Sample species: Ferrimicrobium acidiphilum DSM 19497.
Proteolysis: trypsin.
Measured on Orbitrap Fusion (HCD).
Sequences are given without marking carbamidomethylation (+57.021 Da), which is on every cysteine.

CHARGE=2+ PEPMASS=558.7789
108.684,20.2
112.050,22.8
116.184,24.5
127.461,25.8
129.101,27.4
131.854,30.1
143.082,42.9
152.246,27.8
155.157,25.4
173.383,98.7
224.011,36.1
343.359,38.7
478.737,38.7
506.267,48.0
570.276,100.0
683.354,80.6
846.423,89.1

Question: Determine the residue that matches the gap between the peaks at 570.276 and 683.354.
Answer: The two peaks differ by 113.078; this matches leucine or isoleucine (L/I), residue mass 113.084.

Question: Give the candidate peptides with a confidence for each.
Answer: AAQYIFTM(ox)R
Estimated probability: 0.99

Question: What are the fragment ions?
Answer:
m/z 143.08: b2
m/z 478.74: y7-18^2+
m/z 570.28: y4
m/z 683.35: y5
m/z 846.42: y6

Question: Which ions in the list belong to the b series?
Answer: b2.

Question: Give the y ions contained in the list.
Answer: y4, y5 and y6.

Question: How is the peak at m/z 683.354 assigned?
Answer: You are looking at y5 at m/z 683.354, which corresponds to the last 5 residues (IFTMR), charge 1+.

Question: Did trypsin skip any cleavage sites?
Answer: Count: 0.